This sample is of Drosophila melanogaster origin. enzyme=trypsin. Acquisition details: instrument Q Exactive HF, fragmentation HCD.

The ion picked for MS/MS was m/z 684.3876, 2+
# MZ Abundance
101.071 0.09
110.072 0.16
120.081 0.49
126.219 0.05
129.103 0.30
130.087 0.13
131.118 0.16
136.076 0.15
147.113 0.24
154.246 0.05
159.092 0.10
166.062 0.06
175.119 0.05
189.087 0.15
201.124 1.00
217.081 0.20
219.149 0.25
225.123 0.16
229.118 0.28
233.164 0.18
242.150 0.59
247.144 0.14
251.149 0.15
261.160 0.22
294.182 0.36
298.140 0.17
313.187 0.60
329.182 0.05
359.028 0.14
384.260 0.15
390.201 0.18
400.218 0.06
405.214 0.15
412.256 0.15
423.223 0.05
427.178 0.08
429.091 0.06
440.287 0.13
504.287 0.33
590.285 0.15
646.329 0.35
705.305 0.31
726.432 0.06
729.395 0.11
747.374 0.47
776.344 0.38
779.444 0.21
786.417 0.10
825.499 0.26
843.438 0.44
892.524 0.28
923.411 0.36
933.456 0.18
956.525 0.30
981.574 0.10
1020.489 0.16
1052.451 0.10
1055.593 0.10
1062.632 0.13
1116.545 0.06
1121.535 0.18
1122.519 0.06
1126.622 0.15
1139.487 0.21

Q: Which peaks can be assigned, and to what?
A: 313.187 -> b3, 242.150 -> b2, 843.438 -> y8, 504.287 -> y4, 956.525 -> y9, 129.103 -> y1-H2O, 892.524 -> y9-CH4SO, 147.113 -> y1, 779.444 -> y8-CH4SO, 225.123 -> b2-NH3, 384.260 -> a4, 412.256 -> b4, 1126.622 -> y11, 440.287 -> y4-CH4SO, 130.087 -> y1-NH3, 1062.632 -> y11-CH4SO, 729.395 -> y6, 1055.593 -> y10, 786.417 -> y7, 101.071 -> imm. Q

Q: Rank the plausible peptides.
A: LQAVIGGPQPM[Oxidation]IK
Probability correct: 0.99
Another precursor seems to contribute: VFTSWTGGGAAASR (2+), giving 175.119 -> y1, 247.144 -> b2, 646.329 -> y8, 747.374 -> y9, 933.456 -> y10, 1020.489 -> y11, 1121.535 -> y12